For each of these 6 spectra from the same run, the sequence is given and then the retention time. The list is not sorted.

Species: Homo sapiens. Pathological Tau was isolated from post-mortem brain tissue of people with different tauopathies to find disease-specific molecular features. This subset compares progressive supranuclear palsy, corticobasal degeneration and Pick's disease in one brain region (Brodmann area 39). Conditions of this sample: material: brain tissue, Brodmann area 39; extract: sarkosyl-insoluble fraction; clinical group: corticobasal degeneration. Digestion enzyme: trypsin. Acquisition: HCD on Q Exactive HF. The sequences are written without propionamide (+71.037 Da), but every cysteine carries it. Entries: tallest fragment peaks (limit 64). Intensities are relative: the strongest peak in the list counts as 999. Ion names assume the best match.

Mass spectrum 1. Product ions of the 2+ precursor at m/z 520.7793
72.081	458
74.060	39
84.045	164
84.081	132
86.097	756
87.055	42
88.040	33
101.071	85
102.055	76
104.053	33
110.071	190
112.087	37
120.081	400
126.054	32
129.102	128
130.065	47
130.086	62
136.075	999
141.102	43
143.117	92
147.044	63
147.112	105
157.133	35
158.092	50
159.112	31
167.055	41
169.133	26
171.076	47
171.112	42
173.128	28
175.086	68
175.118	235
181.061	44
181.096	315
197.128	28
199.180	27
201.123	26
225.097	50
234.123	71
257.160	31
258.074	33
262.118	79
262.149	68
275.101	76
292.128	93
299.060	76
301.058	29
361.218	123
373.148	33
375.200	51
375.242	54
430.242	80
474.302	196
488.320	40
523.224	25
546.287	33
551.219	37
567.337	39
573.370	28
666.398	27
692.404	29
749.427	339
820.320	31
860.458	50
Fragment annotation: {"immonium Q-17": 84.05, "immonium L/I": 86.10, "immonium Q": 101.07, "immonium R-17": 112.09, "immonium F": 120.08, "immonium Y": 136.08, "y1-17": 158.09, "int(IS-28)": 173.13, "y1": 175.12, "int(IS)": 201.12, "int(GGF)": 262.12, "y2": 262.15, "b2-17": 275.10, "b2": 292.13, "int(GGFL)": 375.20, "y8-18(2+)": 430.24, "y4": 488.32, "y6": 692.40, "y7": 749.43, "y8-17": 860.46}
Peptide: YQGGFLISR
Assignment confidence: confident, 99%
Retention time: 65.0 min

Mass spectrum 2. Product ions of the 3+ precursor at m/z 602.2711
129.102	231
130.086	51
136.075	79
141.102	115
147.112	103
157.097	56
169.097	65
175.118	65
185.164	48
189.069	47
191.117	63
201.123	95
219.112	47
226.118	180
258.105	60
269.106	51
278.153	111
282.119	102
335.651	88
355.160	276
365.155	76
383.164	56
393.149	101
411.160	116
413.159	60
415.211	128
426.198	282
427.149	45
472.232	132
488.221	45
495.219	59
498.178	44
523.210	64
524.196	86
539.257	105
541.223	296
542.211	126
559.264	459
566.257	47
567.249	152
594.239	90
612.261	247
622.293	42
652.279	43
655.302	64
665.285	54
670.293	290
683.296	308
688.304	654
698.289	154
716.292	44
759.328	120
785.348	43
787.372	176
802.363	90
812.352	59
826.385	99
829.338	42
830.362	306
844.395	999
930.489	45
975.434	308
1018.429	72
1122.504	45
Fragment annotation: {"y1-18": 129.10, "y1-17": 130.09, "a2": 141.10, "y1": 147.11, "int(GV)": 157.10, "b2": 169.10, "int(MG)": 189.07, "int(AF-28)": 191.12, "int(AF)": 219.11, "int(PQ)": 226.12, "int(QE)": 258.11, "int(HM)": 269.11, "y2": 278.15, "int(SGH)": 282.12, "y6-18(2+)": 335.65, "int(PQE)": 355.16, "int(ESGH)": 411.16, "int(SGHM)": 413.16, "y3": 415.21, "b4": 426.20, "y4": 472.23, "y9(2+)": 488.22, "int(PQEAD)": 541.22, "y5": 559.26, "b6": 612.26, "a7": 655.30, "b7-18": 665.29, "y6-18": 670.29, "b7": 683.30, "y6": 688.30, "y7": 787.37, "b8-18": 812.35, "y8-18": 826.39, "b8": 830.36, "y8": 844.40, "y9": 975.43, "b10": 1018.43, "y10": 1122.50}
Peptide: APQEADAFMGVESGHMK
Assignment confidence: confident, 98%
Retention time: 66.9 min

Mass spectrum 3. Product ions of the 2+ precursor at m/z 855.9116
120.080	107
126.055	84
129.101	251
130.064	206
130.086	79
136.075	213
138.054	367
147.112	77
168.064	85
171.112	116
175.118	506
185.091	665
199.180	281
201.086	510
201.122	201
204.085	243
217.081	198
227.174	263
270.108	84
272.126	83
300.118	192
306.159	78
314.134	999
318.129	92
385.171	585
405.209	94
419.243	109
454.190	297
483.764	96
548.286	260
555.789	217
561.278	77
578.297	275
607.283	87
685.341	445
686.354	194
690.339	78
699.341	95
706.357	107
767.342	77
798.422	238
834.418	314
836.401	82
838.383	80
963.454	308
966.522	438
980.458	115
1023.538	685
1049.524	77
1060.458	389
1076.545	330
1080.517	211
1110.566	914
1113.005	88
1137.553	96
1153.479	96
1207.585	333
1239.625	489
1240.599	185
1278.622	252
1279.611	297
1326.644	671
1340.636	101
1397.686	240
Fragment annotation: {"y1": 175.12, "b2": 185.09, "int(AE)": 201.09, "int(SE)": 217.08, "int(AEA)": 272.13, "y2": 306.16, "b3": 314.13, "b4": 385.17, "y3": 419.24, "b5-18": 454.19, "y8(2+)": 483.76, "y4": 548.29, "y10(2+)": 555.79, "y5": 685.34, "y13-18(2+)": 690.34, "y13(2+)": 699.34, "y6": 798.42, "y8": 966.52, "y9": 1023.54, "y10": 1110.57, "y11": 1239.63, "y12": 1326.64, "y13": 1397.69}
Peptide: (ac)-AAEASESGPALHELMR
Assignment confidence: confident, 99%
Retention time: 82.8 min

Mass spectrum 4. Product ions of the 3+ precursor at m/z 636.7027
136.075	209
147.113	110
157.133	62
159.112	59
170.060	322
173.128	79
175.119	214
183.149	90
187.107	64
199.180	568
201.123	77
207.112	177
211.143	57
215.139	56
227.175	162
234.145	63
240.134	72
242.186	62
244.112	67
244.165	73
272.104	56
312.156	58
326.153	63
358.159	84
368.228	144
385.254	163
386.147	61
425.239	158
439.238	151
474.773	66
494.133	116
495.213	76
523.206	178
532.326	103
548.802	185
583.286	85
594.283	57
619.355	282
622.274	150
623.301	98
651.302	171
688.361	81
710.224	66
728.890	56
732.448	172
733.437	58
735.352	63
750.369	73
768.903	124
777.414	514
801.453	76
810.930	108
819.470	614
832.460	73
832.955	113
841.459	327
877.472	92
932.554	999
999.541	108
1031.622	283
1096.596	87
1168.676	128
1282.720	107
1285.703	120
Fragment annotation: {"int(LS-28)": 173.13, "y1": 175.12, "int(PI-28)": 183.15, "a2": 199.18, "int(LS)": 201.12, "int(PI)": 211.14, "b2": 227.18, "int(IK)": 242.19, "int(PC-28)": 244.11, "int(PC)": 272.10, "y3-17": 368.23, "y3": 385.25, "int(PCN)": 386.15, "b7(2+)": 439.24, "int(PCNH)": 523.21, "y4": 532.33, "y5": 619.36, "int(PCNHV)": 622.27, "y12(2+)": 728.89, "y13-17(2+)": 768.90, "y13(2+)": 777.41, "y7-18": 801.45, "y7": 819.47, "y14-18(2+)": 832.46, "y14-17(2+)": 832.96, "y14(2+)": 841.46, "b7": 877.47, "y8": 932.55, "y9": 1031.62, "y10": 1168.68, "y11": 1282.72}
Peptide: IIKPCNHVLSLSFPIR
Assignment confidence: confident, 99%
Retention time: 96.1 min

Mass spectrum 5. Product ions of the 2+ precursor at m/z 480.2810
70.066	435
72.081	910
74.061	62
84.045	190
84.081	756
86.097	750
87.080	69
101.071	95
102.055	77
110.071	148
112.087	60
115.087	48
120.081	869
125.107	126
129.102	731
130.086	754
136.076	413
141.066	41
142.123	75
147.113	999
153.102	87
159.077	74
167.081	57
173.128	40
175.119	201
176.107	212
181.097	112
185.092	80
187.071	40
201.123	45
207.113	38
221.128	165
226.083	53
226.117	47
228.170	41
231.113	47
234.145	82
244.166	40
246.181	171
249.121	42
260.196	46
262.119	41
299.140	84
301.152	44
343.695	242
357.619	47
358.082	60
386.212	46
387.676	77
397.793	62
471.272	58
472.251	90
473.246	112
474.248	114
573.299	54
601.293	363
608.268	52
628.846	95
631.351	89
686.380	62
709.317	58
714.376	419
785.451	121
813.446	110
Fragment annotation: {"immonium V": 72.08, "immonium E-18": 84.05, "immonium K-17": 84.08, "immonium L/I": 86.10, "immonium E": 102.06, "immonium R-17": 112.09, "y1-18": 129.10, "y1-17": 130.09, "y1": 147.11, "a2": 173.13, "b2": 201.12, "y2-18": 228.17, "y2": 246.18, "b5(2+)": 301.15, "parent-18(2+)": 471.27, "b4": 472.25, "a5": 573.30, "b5": 601.29, "a6": 686.38, "b6": 714.38, "a7": 785.45, "b7": 813.45}
Peptide: LSRDELVK
Assignment confidence: confident, 99%
Retention time: 22.6 min

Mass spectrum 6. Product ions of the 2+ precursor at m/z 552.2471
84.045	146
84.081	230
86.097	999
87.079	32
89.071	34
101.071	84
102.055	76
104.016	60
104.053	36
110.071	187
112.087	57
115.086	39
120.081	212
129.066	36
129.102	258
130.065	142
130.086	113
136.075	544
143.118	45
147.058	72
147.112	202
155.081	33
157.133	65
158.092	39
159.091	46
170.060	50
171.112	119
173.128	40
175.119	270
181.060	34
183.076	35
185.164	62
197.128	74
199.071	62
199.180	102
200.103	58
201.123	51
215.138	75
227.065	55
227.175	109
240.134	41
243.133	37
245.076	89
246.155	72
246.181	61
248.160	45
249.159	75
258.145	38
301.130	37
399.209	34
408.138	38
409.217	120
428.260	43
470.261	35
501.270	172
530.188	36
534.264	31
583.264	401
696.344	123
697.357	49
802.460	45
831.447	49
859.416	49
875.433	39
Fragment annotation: {"immonium E-18": 84.05, "immonium L/I": 86.10, "a1": 102.06, "immonium R-17": 112.09, "immonium Y": 136.08, "y1-17": 158.09, "y1": 175.12, "b2-18": 227.07, "b2": 245.08, "y2": 246.16, "b3": 408.14, "y3": 409.22, "y4": 583.26, "y5": 696.34, "y6": 859.42}
Peptide: EDYICYAR
Assignment confidence: confident, 99%
Retention time: 49.7 min